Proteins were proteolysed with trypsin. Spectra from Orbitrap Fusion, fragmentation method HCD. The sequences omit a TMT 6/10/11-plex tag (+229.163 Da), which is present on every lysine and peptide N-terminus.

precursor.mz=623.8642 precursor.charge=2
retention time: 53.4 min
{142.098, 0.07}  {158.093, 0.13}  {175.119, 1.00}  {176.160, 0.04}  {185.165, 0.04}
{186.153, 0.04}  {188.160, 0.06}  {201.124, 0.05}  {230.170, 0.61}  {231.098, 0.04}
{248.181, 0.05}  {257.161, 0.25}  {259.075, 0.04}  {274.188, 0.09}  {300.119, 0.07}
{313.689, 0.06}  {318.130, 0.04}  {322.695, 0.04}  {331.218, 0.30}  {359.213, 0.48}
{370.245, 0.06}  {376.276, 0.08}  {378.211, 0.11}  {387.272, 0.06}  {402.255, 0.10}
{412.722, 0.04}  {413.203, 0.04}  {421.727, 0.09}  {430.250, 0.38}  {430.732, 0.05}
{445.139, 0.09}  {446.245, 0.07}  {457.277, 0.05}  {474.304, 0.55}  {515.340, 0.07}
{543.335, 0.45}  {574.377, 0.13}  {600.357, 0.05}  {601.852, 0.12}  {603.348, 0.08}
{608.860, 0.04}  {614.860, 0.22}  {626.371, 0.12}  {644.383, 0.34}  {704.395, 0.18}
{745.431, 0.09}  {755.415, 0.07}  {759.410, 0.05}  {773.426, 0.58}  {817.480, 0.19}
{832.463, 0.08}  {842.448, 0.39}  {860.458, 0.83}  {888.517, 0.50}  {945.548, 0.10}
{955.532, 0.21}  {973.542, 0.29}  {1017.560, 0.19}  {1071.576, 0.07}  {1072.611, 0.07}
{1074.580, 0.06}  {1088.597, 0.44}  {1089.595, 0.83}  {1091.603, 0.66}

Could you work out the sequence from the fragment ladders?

At charge 2+, a precursor m/z of 623.8642 gives a neutral mass of 1245.714 Da.

y series (read from the C-terminus; start 19.018, water plus a proton):
y1 175.119: +156.101 = R
y2 274.188: +99.069 = V
y3 387.272: +113.084 = L/I
y4 474.304: +87.032 = S
y5 603.348: +129.044 = E
y6 704.395: +101.047 = T
y7 817.480: +113.085 = L/I
y8 888.517: +71.037 = A
Delta mass, final y ion to intact peptide (MH+): 358.20 = E with the terminal +229.16

Reading the b ions from the N-terminus, with a proton (1.007) as the start:
b1 359.213: +358.206 = E with the terminal +229.16
b2 430.250: +71.037 = A
b3 543.335: +113.085 = L/I
b4 644.383: +101.048 = T
b5 773.426: +129.043 = E
b6 860.458: +87.032 = S
b7 973.542: +113.084 = L/I
b8 1072.611: +99.069 = V
Subtract the last b ion from the whole peptide (MH+, less water): 156.10 = R

The peptide assignment is EALTESLVR, for which the calculated mass is 1245.713 Da. The ladders do not distinguish L from I.

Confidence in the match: 99%
Assigned peaks: y1 (175.119); y2 (274.188); y3 (387.272); y4 (474.304); y5 (603.348); y6 (704.395); y7 (817.480); y8 (888.517); b1 (359.213); b2 (430.250); b3 (543.335); b4 (644.383); b5 (773.426); b6 (860.458); b7 (973.542); b8 (1072.611); y1-NH3 (158.093); y2-NH3 (257.161); y3-NH3 (370.245); y4-NH3 (457.277); b4-H2O (626.371); b5-H2O (755.415); b6-H2O (842.448); b7-H2O (955.532); a1 (331.218); a2 (402.255); a3 (515.340); a5 (745.431); a6 (832.463); a7 (945.548); p-H2O 2+ (614.860); SL internal (201.124); TE internal (231.098); TES-H2O internal (300.119); TES internal (318.130); tag ion (230.170)